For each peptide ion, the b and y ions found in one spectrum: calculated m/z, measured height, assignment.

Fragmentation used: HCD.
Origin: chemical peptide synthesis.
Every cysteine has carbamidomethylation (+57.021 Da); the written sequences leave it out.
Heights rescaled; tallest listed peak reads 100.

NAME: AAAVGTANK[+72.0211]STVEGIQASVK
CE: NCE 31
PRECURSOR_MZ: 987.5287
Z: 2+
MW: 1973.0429
m/z (Th),relative abundance,label
143.08,34,b(2)
147.11,12,y(1)
214.12,100,b(3)
246.18,13,y(2)
313.19,16,b(4)
333.21,27,y(3)
370.21,7,b(5)
404.25,27,y(4)
471.26,8,b(6)
516.29,1,y(10)²⁺
532.31,34,y(5)
542.29,6,b(7)
572.30,4,b(12)²⁺
645.39,11,y(6)
656.34,5,b(8)
659.86,1,y(12)²⁺
665.34,1,b(14)²⁺
702.41,44,y(7)
752.40,2,y(14)²⁺
821.43,2,b(17)²⁺
831.46,54,y(8)
856.45,17,b(9)
930.53,21,y(9)
943.48,3,b(10)
1031.57,22,y(10)
1044.53,1,b(11)
1118.61,75,y(11)
1272.64,3,b(13)
1318.72,25,y(12)
1329.66,3,b(14)
1432.76,32,y(13)
1503.80,17,y(14)
1604.85,4,y(15)
1661.87,22,y(16)
1760.94,1,y(17)
END

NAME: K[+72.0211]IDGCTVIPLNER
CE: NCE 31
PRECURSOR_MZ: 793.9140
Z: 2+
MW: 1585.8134
m/z (Th),relative abundance,label
175.12,70,y(1)
304.16,71,y(2)
314.21,48,b(2)
418.20,13,y(3)
429.23,25,b(3)
628.34,100,y(5)
741.43,46,y(6)
747.33,7,b(6)
840.49,31,y(7)
846.40,1,b(7)
941.54,8,y(8)
END

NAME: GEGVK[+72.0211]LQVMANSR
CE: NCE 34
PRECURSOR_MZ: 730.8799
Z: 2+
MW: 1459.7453
m/z (Th),relative abundance,label
175.12,17,y(1)
187.07,14,b(2)
244.09,30,b(3)
262.15,6,y(2)
343.16,11,b(4)
376.19,9,y(3)
447.23,23,y(4)
543.28,4,b(5)
543.29,4,b(10)²⁺
559.80,3,y(9)²⁺
578.27,40,y(5)
656.36,2,b(6)
677.34,44,y(6)
805.40,89,y(7)
918.48,100,y(8)
1118.60,64,y(9)
1217.67,2,y(10)
1274.69,6,y(11)
END

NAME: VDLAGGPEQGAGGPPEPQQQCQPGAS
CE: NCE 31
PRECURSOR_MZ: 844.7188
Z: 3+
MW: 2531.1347
m/z (Th),relative abundance,label
106.05,5,y(1)
177.09,15,y(2)
215.10,10,b(2)
234.11,1,y(3)
328.19,26,b(3)
331.16,100,y(4)
399.22,13,b(4)
456.25,7,b(5)
513.27,3,b(6)
619.25,11,y(6)
739.36,1,b(8)
747.31,1,y(7)
867.42,7,b(9)
924.44,9,b(10)
995.48,4,b(11)
1100.48,6,y(10)
1109.52,9,b(13)
1432.67,7,b(16)
END

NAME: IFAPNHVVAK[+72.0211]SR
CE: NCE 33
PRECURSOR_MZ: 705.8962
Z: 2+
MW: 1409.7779
m/z (Th),relative abundance,label
175.12,32,y(1)
261.16,46,b(2)
262.15,3,y(2)
332.20,11,b(3)
434.75,24,y(7)²⁺
462.27,6,y(3)
491.78,14,y(8)²⁺
533.30,20,y(4)
540.30,100,y(9)²⁺
575.82,53,y(10)²⁺
632.37,67,y(5)
649.35,11,y(11)²⁺
680.35,8,b(6)
731.44,55,y(6)
779.42,3,b(7)
868.50,27,y(7)
982.54,14,y(8)
1079.60,61,y(9)
1150.63,28,y(10)
1297.70,5,y(11)
END